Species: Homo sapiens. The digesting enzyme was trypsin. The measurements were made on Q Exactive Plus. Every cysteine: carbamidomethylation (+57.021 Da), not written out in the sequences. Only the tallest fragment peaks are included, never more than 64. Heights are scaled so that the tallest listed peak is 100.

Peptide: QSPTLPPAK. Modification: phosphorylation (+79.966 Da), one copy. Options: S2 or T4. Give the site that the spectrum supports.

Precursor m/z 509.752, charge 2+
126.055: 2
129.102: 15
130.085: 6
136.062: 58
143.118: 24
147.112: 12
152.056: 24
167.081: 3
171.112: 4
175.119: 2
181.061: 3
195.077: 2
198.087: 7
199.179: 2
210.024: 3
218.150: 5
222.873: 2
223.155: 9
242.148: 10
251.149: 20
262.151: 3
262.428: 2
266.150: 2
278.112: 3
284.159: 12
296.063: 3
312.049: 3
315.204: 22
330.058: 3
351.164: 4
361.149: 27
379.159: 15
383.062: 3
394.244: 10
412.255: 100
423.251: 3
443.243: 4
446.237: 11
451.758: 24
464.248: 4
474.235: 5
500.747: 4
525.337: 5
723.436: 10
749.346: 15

The peptide is QS[Phospho]PTLPPAK; the site is S2. The modification must be on S2, not on T4, to fit b2 at 296.063 and y7 at 723.436.

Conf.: high
Fragment annotation: y1 = 147.112, y2 = 218.150, y3 = 315.204, y4 = 412.255, y5 = 525.337, y7 = 723.436, b2 = 296.063, y1-H2O = 129.102, y1-NH3 = 130.085, y4-H2O = 394.244, b2-H3PO4 = 198.087, prec-H2O++ = 500.747, int(PPA) = 266.150